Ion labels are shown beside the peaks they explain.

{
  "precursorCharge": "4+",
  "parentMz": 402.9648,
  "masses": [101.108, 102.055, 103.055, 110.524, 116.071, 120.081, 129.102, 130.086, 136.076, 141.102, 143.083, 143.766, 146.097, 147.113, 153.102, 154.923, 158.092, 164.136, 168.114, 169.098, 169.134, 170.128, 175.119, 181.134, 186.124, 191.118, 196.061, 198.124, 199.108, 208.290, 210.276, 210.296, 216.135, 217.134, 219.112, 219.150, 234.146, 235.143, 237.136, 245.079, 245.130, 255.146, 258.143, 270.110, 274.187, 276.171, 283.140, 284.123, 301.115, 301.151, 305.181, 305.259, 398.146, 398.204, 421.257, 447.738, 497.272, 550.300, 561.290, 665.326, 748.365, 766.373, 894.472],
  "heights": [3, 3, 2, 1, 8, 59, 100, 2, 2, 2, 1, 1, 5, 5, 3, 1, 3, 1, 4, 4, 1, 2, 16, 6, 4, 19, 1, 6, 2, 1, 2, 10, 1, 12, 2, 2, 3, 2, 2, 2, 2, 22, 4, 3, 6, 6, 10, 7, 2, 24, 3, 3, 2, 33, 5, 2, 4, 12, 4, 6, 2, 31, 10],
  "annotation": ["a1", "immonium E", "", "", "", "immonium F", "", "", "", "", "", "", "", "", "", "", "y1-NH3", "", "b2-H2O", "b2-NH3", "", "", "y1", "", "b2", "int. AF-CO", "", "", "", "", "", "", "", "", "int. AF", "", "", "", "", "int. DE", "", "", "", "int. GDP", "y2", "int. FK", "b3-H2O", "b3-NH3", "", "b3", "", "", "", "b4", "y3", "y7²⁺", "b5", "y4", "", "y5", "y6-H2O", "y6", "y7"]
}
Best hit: KGDPVAFKTDEFVR
Est. probability: 0.99
PTMs: none
Elemental formula: C73H113N19O22
Calculated mass: 1607.8308 Da
Bond coverage: 11 of 13
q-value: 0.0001
Protein's organism: Cupriavidus necator
Measured neutral mass: 1607.830 Da

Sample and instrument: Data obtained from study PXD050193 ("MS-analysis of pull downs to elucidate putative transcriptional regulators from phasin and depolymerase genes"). Sample from Cupriavidus necator H16. The enzyme used for digestion was trypsin. The instrument was Q Exactive HF. These are deconvoluted peaks, so an ion of higher charge, the precursor included, can appear at its 1+ m/z.